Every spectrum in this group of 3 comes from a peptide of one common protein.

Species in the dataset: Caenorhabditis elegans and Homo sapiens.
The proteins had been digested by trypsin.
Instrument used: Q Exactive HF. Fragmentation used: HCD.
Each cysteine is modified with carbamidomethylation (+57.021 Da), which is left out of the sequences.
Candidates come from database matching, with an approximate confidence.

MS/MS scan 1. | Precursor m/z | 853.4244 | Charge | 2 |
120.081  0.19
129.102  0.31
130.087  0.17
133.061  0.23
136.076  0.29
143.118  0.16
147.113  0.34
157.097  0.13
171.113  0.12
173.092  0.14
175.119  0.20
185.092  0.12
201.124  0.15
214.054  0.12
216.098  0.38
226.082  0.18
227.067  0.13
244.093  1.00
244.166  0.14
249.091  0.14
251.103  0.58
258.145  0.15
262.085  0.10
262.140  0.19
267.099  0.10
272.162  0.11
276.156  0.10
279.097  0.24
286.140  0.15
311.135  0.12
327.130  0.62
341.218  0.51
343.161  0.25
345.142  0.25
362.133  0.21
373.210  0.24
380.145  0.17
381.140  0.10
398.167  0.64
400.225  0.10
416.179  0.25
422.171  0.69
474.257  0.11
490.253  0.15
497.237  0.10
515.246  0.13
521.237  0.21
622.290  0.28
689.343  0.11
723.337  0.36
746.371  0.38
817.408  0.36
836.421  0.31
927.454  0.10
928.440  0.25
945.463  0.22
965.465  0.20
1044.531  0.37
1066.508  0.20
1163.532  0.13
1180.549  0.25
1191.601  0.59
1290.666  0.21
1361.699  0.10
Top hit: DQTAVFVQAGAQDVEK [0.99]
Peak identities:
120.08: imm F
129.10: y1-H2O
130.09: y1-NH3
143.12: int. AV-CO
147.11: y1
171.11: int. AV
173.09: int. TA
216.10: a2
226.08: b2-H2O
227.07: b2-NH3
244.09: b2
258.15: y2-H2O
272.16: int. TAV
276.16: y2
327.13: b3-H2O
343.16: int. QDV
345.14: b3
398.17: b4-H2O
416.18: b4
490.25: y4
497.24: b5-H2O
515.25: b5
689.34: y6
746.37: y7
817.41: y8
927.45: y9-H2O
928.44: y9-NH3
945.46: y9
1044.53: y10
1191.60: y11
1290.67: y12
1361.70: y13

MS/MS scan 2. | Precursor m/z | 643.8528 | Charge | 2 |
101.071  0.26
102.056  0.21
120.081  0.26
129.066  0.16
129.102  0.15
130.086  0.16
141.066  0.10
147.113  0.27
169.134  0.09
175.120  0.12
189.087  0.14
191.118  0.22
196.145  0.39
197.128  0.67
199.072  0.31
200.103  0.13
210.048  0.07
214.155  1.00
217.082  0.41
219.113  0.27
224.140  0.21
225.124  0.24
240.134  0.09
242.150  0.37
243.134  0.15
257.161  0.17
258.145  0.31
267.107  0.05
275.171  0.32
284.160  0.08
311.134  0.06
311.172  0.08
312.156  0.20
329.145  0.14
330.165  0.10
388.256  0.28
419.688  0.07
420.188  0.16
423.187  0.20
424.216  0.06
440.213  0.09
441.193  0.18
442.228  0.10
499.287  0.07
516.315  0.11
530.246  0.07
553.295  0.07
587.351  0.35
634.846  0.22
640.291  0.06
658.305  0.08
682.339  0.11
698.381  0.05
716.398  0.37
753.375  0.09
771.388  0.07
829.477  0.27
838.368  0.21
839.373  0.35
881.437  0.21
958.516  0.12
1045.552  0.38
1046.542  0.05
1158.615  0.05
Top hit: QLSELEAQIQK [0.99]
Peak identities:
101.07: a1
102.06: imm E
129.10: y1-H2O
130.09: y1-NH3
147.11: y1
189.09: int. SE-CO
199.07: int. SE-H2O
200.10: int. AQ
214.16: a2
217.08: int. SE
224.14: b2-H2O
225.12: b2-NH3
242.15: b2
243.13: int. EL
257.16: y2-H2O
258.15: y2-NH3
275.17: y2
311.13: int. EAQ-H2O
311.17: b3-H2O
312.16: b3-NH3
329.15: int. EAQ
330.17: int. LSE
388.26: y3
440.21: b4-H2O
441.19: b4-NH3
442.23: int. LEAQ
499.29: y4-NH3
516.32: y4
553.30: b5-H2O
587.35: y5
634.85: precursor-H2O(2+)
682.34: b6-H2O
698.38: y6-H2O
716.40: y6
753.38: b7-H2O
771.39: b7
829.48: y7
881.44: b8-H2O
958.52: y8
1045.55: y9

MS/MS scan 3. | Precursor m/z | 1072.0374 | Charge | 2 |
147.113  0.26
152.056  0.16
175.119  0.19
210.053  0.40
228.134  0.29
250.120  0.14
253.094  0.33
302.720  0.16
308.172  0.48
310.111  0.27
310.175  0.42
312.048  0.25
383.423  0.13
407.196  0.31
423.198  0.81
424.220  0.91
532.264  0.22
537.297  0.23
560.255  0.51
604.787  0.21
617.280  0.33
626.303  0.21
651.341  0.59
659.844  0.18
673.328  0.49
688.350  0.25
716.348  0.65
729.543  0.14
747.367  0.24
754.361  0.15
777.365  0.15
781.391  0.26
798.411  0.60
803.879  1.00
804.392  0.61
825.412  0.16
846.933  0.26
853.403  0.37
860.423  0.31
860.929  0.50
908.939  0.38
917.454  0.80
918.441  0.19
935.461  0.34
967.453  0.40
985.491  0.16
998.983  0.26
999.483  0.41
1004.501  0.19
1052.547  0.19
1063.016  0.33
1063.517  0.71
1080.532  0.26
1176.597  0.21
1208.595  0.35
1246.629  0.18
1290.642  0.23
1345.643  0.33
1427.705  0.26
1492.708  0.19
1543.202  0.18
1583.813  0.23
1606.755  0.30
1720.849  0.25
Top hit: IGHDHGVHNLQHFNINYK [0.99]
Peak identities:
147.11: y1
228.13: int. NL
253.09: int. HD
308.17: b3
310.11: int. GHD
310.18: y2
407.20: y3-NH3
423.20: b4
424.22: y3
532.26: b10-NH3(2+)
537.30: y4
560.26: b5
617.28: b6
651.34: y5
673.33: b12(2+)
688.35: a7
716.35: b7
781.39: y6-NH3
798.41: y6
803.88: b14(2+)
825.41: a8
853.40: b8
860.42: b15(2+)
860.93: y14(2+)
908.94: b16-NH3(2+)
917.45: b16(2+)
918.44: y15(2+)
935.46: y7
967.45: b9
998.98: b17(2+)
999.48: b17(2+) M+1
1063.02: precursor-H2O(2+)
1063.52: y8
1080.53: b10
1176.60: y9
1208.60: b11
1290.64: y10
1345.64: b12
1427.71: y11
1492.71: b13
1583.81: y13
1606.76: b14
1720.85: y14

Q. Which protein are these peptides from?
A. Cytochrome b-c1 complex subunit 1, mitochondrial (ucr-1, P98080, Caenorhabditis elegans).

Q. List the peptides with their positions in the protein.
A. DQTAVFVQAGAQDVEK (117-132), IGHDHGVHNLQHFNINYK (320-337), QLSELEAQIQK (416-426).

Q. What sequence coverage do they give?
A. The protein has 471 residues and they cover 45 of them (10%).